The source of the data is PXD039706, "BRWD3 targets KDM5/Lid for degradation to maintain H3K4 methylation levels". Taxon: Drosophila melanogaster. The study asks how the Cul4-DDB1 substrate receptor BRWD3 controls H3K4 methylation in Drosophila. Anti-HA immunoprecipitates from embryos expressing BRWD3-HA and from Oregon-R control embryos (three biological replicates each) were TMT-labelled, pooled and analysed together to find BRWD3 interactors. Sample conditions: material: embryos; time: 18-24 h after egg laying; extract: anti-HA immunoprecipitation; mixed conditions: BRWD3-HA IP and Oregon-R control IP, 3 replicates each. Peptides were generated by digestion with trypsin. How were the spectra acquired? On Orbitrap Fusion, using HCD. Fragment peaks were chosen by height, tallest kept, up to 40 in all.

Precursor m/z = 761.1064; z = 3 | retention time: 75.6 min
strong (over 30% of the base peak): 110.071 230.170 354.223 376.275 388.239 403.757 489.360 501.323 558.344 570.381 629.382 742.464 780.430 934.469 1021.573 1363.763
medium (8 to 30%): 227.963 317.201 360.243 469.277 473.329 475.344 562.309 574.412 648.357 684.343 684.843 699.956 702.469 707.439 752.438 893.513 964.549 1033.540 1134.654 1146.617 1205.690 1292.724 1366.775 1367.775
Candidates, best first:
* [+229.1629]-VGIAHVMADEDVIQVVK[+229.1629]	confident
Theoretical neutral mass: 2280.2917 Da
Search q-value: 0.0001
Organism: Drosophila melanogaster
Neutral mass: 2280.297 Da
Residues the ladder does not order: V1-A4, A8-D9, E10-D11, V12-I13
Marked peaks:
110.071 immonium H
230.170 whole tag
354.223 b5++
376.275 y1
403.757 b6++
469.277 b7++
475.344 y2
562.309 b9++
570.381 b4
574.412 y3
684.343 b11++
684.843 b11++ 13C
702.469 y4
707.439 b5